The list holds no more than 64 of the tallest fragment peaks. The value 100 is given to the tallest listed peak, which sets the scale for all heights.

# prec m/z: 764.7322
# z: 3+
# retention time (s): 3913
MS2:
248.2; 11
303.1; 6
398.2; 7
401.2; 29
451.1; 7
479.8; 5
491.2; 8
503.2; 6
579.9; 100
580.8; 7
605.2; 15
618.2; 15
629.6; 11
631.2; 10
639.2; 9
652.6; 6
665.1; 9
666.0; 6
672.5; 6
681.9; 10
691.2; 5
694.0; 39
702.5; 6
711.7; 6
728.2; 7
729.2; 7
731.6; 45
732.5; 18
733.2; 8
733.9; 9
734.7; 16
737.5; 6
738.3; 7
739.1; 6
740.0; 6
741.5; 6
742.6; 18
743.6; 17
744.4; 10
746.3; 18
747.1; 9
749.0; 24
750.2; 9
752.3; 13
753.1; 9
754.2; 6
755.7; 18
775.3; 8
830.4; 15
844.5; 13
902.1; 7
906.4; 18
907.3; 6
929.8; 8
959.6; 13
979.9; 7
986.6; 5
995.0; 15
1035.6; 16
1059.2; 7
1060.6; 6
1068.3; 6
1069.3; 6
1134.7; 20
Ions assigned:
y4: 491.2
y5: 605.2
y6: 775.3
y7: 906.4
y8: 1035.6
y9: 1134.7
b6: 986.6
b8^2: 579.9
b9^2: 629.6
b10^2: 694.0
b12^2: 844.5
y7 iso1: 907.3
Likeliest peptide: [TMT6plex]-RPLNIYGDVEMK[Acetyl]NGVC[Carbamidomethyl]R
ID confidence: 0.99
PTMs: a TMT 6/10/11-plex tag on the N-terminus, acetylation on K12 and carbamidomethylation on C16; Formula: C95[13C]4H163N28[15N]O29S2; Precursor mass error: +1.3 ppm; Backbone bonds with an ion: 7 of 16; From protein: Bromodomain-containing protein 1 (BRD1, O95696); Location: 396-412; Organism: Homo sapiens; Precursor neutral mass: 2291.175 Da

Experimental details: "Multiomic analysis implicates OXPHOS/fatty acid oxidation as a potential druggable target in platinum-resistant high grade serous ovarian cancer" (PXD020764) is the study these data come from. The biological source of the sample is Homo sapiens. Experimental condition: material: cells; health: high grade serous ovarian cancer; extract: acetyl-lysine peptide enrichment (acetylome); multiplexed conditions: cell line pairs (platinum-sensitive and resistant), carboplatin 8 h, 24 h or vehicle, plus bridge channel. The protease used was trypsin. Which instrument and fragmentation? Orbitrap Fusion and CID. Fragments were measured at unit resolution, so match them within 0.5 m/z.